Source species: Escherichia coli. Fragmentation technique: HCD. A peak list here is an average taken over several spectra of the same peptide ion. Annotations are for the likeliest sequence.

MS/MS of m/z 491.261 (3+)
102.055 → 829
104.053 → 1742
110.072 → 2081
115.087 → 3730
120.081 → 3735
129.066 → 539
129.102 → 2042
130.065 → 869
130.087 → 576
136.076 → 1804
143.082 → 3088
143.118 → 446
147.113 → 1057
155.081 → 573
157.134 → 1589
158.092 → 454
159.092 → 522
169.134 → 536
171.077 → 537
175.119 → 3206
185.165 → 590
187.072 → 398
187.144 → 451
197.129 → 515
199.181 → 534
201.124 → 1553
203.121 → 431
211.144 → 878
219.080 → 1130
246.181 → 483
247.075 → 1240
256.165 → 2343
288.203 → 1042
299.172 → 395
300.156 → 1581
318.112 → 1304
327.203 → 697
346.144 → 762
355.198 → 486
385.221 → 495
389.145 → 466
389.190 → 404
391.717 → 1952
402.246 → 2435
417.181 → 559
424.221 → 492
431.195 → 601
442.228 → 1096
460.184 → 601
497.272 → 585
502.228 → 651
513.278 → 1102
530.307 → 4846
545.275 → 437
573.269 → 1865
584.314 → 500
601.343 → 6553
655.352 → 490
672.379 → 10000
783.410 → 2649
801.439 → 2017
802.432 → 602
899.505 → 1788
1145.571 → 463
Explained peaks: 104.05 -> imm(M) | 115.09 -> a2 | 143.08 -> b2 | 158.09 -> y1-NH3 | 175.12 -> y1 | 187.07 -> AN[Deamidated] internal | 219.08 -> N[Deamidated]M-CO internal | 247.08 -> N[Deamidated]M internal | 256.17 -> b3 | 288.20 -> y2 | 299.17 -> VQA internal | 300.16 -> LAN[Deamidated] internal | 318.11 -> AN[Deamidated]M internal | 327.20 -> b4 | 346.14 -> N[Deamidated]MV internal | 385.22 -> y3-NH3 | 402.25 -> y3 | 417.18 -> AN[Deamidated]MV internal | 424.22 -> b5-H2O | 431.20 -> LAN[Deamidated]M internal | 442.23 -> b5 | 513.28 -> y4-NH3 | 530.31 -> y4 | 545.28 -> a6 | 573.27 -> b6 | 584.31 -> y5-NH3 | 601.34 -> y5 | 655.35 -> y6-NH3 | 672.38 -> y6 | 783.41 -> y7-NH3 | 899.51 -> y8 | 1145.57 -> y10
Sequence: AALAN[Deamidated]MVQAAQNLR [99%]
Modifications: deamidation on N5
Protein match: 5-methyltetrahydropteroyltriglutamate--homocysteine methyltransferase (metE, P25665)
Protein's organism: Escherichia coli
Order not shown by the fragments: V7-Q8